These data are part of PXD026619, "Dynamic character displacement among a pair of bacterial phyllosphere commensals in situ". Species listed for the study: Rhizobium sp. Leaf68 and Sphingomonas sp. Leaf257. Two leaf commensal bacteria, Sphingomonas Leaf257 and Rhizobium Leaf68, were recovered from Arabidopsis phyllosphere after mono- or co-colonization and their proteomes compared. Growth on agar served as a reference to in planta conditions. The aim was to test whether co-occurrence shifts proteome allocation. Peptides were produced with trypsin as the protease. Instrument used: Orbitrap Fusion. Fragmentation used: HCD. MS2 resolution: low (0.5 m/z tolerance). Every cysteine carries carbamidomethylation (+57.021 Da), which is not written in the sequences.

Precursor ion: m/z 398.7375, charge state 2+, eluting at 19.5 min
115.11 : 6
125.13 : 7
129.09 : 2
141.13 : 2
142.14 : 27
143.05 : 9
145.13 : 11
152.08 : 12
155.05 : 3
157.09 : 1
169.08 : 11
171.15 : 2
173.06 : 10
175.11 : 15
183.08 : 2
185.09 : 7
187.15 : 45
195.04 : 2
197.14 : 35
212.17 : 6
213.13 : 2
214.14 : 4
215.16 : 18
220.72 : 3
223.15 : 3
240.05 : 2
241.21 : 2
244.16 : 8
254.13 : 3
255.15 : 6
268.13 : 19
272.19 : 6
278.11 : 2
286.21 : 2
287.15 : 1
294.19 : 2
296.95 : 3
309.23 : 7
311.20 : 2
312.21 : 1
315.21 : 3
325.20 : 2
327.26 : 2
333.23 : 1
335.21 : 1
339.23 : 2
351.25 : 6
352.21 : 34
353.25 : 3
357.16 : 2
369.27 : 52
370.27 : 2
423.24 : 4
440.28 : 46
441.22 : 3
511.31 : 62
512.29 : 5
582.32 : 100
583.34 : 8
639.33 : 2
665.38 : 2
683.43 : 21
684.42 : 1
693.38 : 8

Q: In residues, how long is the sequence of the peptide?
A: Number of residues: 8.

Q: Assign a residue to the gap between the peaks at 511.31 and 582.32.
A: Gap of 71.01 observed, consistent with residue mass 71.04 for alanine (A).

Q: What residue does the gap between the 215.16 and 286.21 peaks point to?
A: Delta = 71.05; match: alanine (A) (residue mass 71.04).

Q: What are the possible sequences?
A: LTAAAPPR
Confidence: 0.99

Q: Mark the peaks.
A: 175.11 [y_1]; 272.19 [y_2]; 369.27 [y_3]; 440.28 [y_4]; 220.72 [y_4++]; 511.31 [y_5]; 582.32 [y_6]; 683.43 [y_7]; 215.16 [b_2]; 286.21 [b_3]; 254.13 [y_2-H2O]; 255.15 [y_2-NH3]; 351.25 [y_3-H2O]; 352.21 [y_3-NH3]; 423.24 [y_4-NH3]; 197.14 [b_2-H2O]; 268.13 [b_3-H2O]; 339.23 [b_4-H2O]; 187.15 [a_2]; 353.25 [y_3-NH3 M+1]; 370.27 [y_3 M+1]; 441.22 [y_4 M+1]; 512.29 [y_5 M+1]; 583.34 [y_6 M+1]; 684.42 [y_7 M+1]

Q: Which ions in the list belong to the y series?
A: y1, y2, y3, y4, y5, y6 and y7.